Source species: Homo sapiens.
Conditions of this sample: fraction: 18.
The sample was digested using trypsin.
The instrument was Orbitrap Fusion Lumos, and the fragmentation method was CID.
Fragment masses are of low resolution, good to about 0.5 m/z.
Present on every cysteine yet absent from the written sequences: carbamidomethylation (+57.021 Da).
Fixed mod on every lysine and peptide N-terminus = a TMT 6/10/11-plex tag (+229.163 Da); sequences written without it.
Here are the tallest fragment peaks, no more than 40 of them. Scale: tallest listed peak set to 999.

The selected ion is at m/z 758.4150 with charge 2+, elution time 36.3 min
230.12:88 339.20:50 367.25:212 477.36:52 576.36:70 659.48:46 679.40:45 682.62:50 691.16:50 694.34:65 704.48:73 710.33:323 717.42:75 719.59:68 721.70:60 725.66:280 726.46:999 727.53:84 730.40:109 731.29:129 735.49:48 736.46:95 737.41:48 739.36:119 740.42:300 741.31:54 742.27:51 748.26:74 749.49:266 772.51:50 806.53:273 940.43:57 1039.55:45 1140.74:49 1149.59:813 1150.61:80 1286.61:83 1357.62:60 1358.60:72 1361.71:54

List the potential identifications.
HPMDTEVTK
Probability: 99%

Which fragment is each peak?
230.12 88 ?
339.20 50 a1
367.25 212 b1
477.36 52 y2
576.36 70 y3
659.48 46 ?
679.40 45 ?
682.62 50 ?
691.16 50 ?
694.34 65 ?
704.48 73 ?
710.33 323 b4
717.42 75 ?
719.59 68 ?
721.70 60 ?
725.66 280 ?
726.46 999 ?
727.53 84 ?
730.40 109 ?
731.29 129 ?
735.49 48 ?
736.46 95 ?
737.41 48 ?
739.36 119 ?
740.42 300 ?
741.31 54 ?
742.27 51 ?
748.26 74 ?
749.49 266 precursor-18^2+
772.51 50 ?
806.53 273 y5
940.43 57 b6
1039.55 45 b7
1140.74 49 b8
1149.59 813 y8
1150.61 80 y8 13C
1286.61 83 ?
1357.62 60 ?
1358.60 72 ?
1361.71 54 ?

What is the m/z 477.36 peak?
Identity of m/z 477.36: y2 - the last 2 residues (TK), charge 1+.

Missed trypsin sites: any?
There are none.

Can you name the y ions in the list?
y2, y3, y5 and y8.

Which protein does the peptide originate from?
AP-2 complex subunit alpha-2 (AP2A2, O94973), residues 859 to 867.